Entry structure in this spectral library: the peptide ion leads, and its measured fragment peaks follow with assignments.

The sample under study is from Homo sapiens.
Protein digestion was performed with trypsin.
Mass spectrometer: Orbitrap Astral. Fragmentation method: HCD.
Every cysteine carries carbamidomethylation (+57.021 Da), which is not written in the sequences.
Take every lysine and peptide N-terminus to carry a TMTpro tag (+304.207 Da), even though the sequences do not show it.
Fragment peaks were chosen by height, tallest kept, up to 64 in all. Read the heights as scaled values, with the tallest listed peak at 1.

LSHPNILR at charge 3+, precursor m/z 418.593
110.0709 ... 1.00 <Imm-H>
111.0700 ... 0.03
112.0865 ... 0.03 <Imm-R-NH3>
115.0861 ... 0.05
143.1194 ... 0.04
158.0918 ... 0.05 <y1-NH3>
167.0812 ... 0.11
175.1184 ... 0.17 <y1>
179.0924 ... 0.08
197.1025 ... 0.04
212.1025 ... 0.16 <int. PN>
230.1696 ... 0.05
266.4964 ... 0.03
271.1777 ... 0.04 <y2-NH3>
280.1635 ... 0.04
288.2024 ... 0.07 <y2>
298.1801 ... 0.04 <y5-NH3(2+)>
304.2148 ... 0.05
305.2136 ... 0.33 <intact tag>
306.6939 ... 0.17 <y5(2+)>
321.6976 ... 0.09 <b3(2+)>
323.2250 ... 0.05
325.1874 ... 0.10 <int. PNI>
366.2250 ... 0.03
390.3039 ... 0.56 <a1>
392.2461 ... 0.04
394.5328 ... 0.04
401.2867 ... 0.19 <y3>
404.2453 ... 0.06
424.2860 ... 0.05
425.8008 ... 0.03
427.2453 ... 0.06 <b5(2+)>
438.2701 ... 0.03 <int. PNIL>
451.3192 ... 0.14
455.2838 ... 0.03
457.7117 ... 0.04
464.3405 ... 0.03
475.2808 ... 0.03
477.3363 ... 0.08 <a2>
487.3181 ... 0.13 <b2-H2O>
498.3000 ... 0.06 <y4-NH3>
504.3277 ... 0.06
505.3290 ... 0.61 <b2>
508.6284 ... 0.04
515.3281 ... 0.45 <y4>
526.2960 ... 0.05
575.3573 ... 0.03
576.3640 ... 0.03
588.3774 ... 0.03
593.7577 ... 0.03
595.3531 ... 0.06 <y5-NH3>
599.3290 ... 0.03
602.3766 ... 0.03
604.5950 ... 0.03
612.3801 ... 0.71 <y5>
614.3943 ... 0.13 <a3>
620.3573 ... 0.03
642.3882 ... 0.14 <b3>
662.4187 ... 0.03
674.4183 ... 0.04
676.4044 ... 0.04
680.4340 ... 0.03
749.4479 ... 0.06
836.4731 ... 0.14 <y7>
Confidence: very high

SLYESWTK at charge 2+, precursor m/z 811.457
110.0707 ... 0.43
136.0748 ... 0.20 <Imm-Y>
150.0920 ... 0.13
230.1694 ... 0.93
232.1765 ... 0.22
233.1827 ... 0.34
293.1990 ... 0.19
305.2136 ... 0.74 <intact tag>
322.2379 ... 0.26
364.2498 ... 0.13 <a1>
374.2346 ... 0.21
392.2470 ... 0.97 <b1>
397.2476 ... 0.14
404.2953 ... 0.17
451.3197 ... 0.93 <y1>
487.3246 ... 0.30 <b2-H2O>
490.3278 ... 0.14
505.3311 ... 0.51 <b2>
512.8806 ... 0.80
542.2734 ... 0.13
552.3707 ... 0.37 <y2>
577.3129 ... 0.13
582.3363 ... 0.23
639.8199 ... 0.14
668.3918 ... 0.55 <b3>
670.3737 ... 0.14
698.3752 ... 0.40
738.4554 ... 0.25 <y3>
789.9515 ... 0.14
795.7792 ... 0.14
796.4987 ... 0.14
797.4344 ... 0.40 <b4>
799.7726 ... 0.14
802.4440 ... 0.25 <precursor-H2O(2+)>
807.8228 ... 0.16
825.4821 ... 1.00 <y4>
856.4743 ... 0.36 <a5>
859.3593 ... 0.21
866.4563 ... 0.24 <b5-H2O>
884.4766 ... 0.59 <b5>
888.4524 ... 0.22
892.8256 ... 0.27
915.4824 ... 0.15
928.9999 ... 0.25
954.5198 ... 0.36 <y5>
964.2350 ... 0.18
966.0089 ... 0.20
1002.4994 ... 0.19
1008.5457 ... 0.21
1042.5470 ... 0.38
1117.5880 ... 0.31 <y6>
1137.6361 ... 0.23
1138.5505 ... 0.15
1226.5034 ... 0.14
1254.6721 ... 0.14
1269.6703 ... 0.14
1392.7366 ... 0.17
1443.7562 ... 0.25
1446.7539 ... 0.16
1459.8535 ... 0.21
1460.7721 ... 0.30
1461.7712 ... 0.38
1464.7822 ... 0.32
1466.7850 ... 0.33
Confidence: very high

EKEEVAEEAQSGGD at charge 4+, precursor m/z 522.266
191.0655 ... 0.13 <y2>
198.0865 ... 0.12
200.1035 ... 0.14
209.6511 ... 0.10
241.0817 ... 0.12
256.6778 ... 0.08
259.0926 ... 0.11
265.1057 ... 0.08
305.2138 ... 0.08 <intact tag>
312.1184 ... 0.09
323.2233 ... 0.21
325.1931 ... 0.10
330.1337 ... 0.15
421.7485 ... 0.11
425.7685 ... 0.10
433.7828 ... 0.12 <b2(2+)>
442.2241 ... 0.16
451.3199 ... 0.14
465.2060 ... 0.08
465.7340 ... 0.11
494.6446 ... 0.16
497.8011 ... 0.15
498.3016 ... 0.25 <b3(2+)>
498.8075 ... 0.42
504.2183 ... 0.08
515.8284 ... 0.12
518.7958 ... 0.07
539.2760 ... 0.11
545.6529 ... 0.09
548.8276 ... 0.09
555.5732 ... 0.09
562.3216 ... 0.15
562.8210 ... 1.00 <b4(2+)>
574.8298 ... 0.10
576.6624 ... 0.20
598.3585 ... 0.39
601.2809 ... 0.12
612.3580 ... 0.47 <b5(2+)>
619.6839 ... 0.14
622.3838 ... 0.17
623.8792 ... 0.11
633.8749 ... 0.16
635.2782 ... 0.15
642.6840 ... 0.15
647.8773 ... 0.26 <b6(2+)>
652.0022 ... 0.15
652.4019 ... 0.08
659.2584 ... 0.08
686.3504 ... 0.17
694.8677 ... 0.09
698.9243 ... 0.13
704.4377 ... 0.11
712.9028 ... 0.21
740.4022 ... 0.09
776.9141 ... 0.28 <b8(2+)>
790.4387 ... 0.08
792.2974 ... 0.10 <y8>
803.9376 ... 0.11
812.9454 ... 0.10
891.4812 ... 0.11
950.4688 ... 0.17
1065.5782 ... 0.09
1247.7142 ... 0.08
1306.6704 ... 0.08
Confidence: very high

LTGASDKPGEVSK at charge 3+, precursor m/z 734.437
230.1696 ... 0.44
232.1794 ... 0.20
233.1805 ... 0.24
305.2136 ... 0.81 <intact tag>
388.2870 ... 0.37
390.3049 ... 0.16 <a1>
418.3002 ... 0.54 <b1>
451.3201 ... 0.45 <y1>
475.3190 ... 0.16
519.3423 ... 0.22 <b2>
538.3494 ... 0.39 <y2>
562.3549 ... 0.13
576.3730 ... 0.11 <b3>
607.3560 ... 0.13
616.3312 ... 0.22
619.4113 ... 0.13 <y3-H2O>
621.3816 ... 0.12
633.3910 ... 0.43
635.3488 ... 0.95
637.4210 ... 0.42 <y3>
641.8955 ... 0.27
655.0653 ... 0.13
663.3987 ... 0.11
676.9230 ... 0.57 <y7(2+)>
691.3843 ... 0.21
706.4245 ... 0.49
716.4232 ... 0.43 <b5-H2O>
729.1082 ... 0.13
760.3939 ... 0.18
764.4267 ... 0.11
765.4324 ... 0.16
804.4050 ... 0.12
822.5311 ... 0.11
823.4865 ... 0.20 <y5>
832.4770 ... 0.22 <b11(2+)>
849.4595 ... 0.42 <b6>
885.0032 ... 0.20
920.5350 ... 0.66 <y6>
959.0800 ... 0.22
964.4803 ... 0.12
975.1112 ... 0.12
977.5643 ... 0.20
985.0666 ... 0.22
1014.0828 ... 0.14
1020.0832 ... 0.26
1020.5809 ... 0.40
1021.0779 ... 1.00
1022.1135 ... 0.38
1022.5879 ... 0.50
1035.5786 ... 0.15
1105.6604 ... 0.11
1125.6356 ... 0.12
1126.6436 ... 0.16
1192.7059 ... 0.11
1197.7177 ... 0.12
1308.7517 ... 0.12
1409.7721 ... 0.11
1628.8850 ... 0.13
1877.0363 ... 0.22
1879.0155 ... 0.26
1881.0270 ... 0.19
1889.0536 ... 0.14
1891.0938 ... 0.27
1893.0590 ... 0.19
Confidence: very high

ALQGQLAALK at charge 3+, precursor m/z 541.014
110.0706 ... 0.09
120.0807 ... 0.28
136.0748 ... 0.07
157.1327 ... 0.06
159.0911 ... 0.06
186.0871 ... 0.19 <int. QG>
230.1682 ... 0.11
254.1506 ... 0.05
302.1398 ... 0.06
305.2165 ... 0.14 <intact tag>
309.1997 ... 0.54
309.6973 ... 0.06
324.1873 ... 0.10
324.6867 ... 0.12
344.5179 ... 0.12
346.2260 ... 0.08
349.1865 ... 0.08
371.2236 ... 0.15
376.2510 ... 0.25 <b1>
383.7909 ... 0.05
387.2721 ... 0.06
393.2281 ... 0.07
401.7404 ... 0.25
427.7260 ... 0.08
434.2579 ... 0.13
448.2686 ... 0.05
451.3198 ... 1.00 <y1>
458.2845 ... 0.15
466.7580 ... 0.07
482.2705 ... 0.08
489.2702 ... 0.06
489.3357 ... 0.47 <b2>
511.2903 ... 0.08
530.9532 ... 0.07
532.3405 ... 0.06
533.3220 ... 0.07
535.9533 ... 0.09
564.4027 ... 0.51 <y2>
565.3668 ... 0.09
579.3156 ... 0.05
580.8232 ... 0.06
615.8257 ... 0.08
617.3921 ... 0.39 <b3>
621.3690 ... 0.07
635.4406 ... 0.30 <y3>
644.3589 ... 0.07
647.3701 ... 0.14
648.3614 ... 0.17
663.3972 ... 0.07
673.8395 ... 0.08
674.4156 ... 0.08 <b4>
678.1421 ... 0.07
691.3855 ... 0.12
706.4809 ... 0.24 <y4>
748.4378 ... 0.09
767.2659 ... 0.16
782.6406 ... 0.15
802.4724 ... 0.62 <b5>
819.5577 ... 0.07 <y5>
820.3986 ... 0.06
837.9855 ... 0.05
873.7169 ... 0.23
960.4946 ... 0.08
1318.7568 ... 0.06
Confidence: very high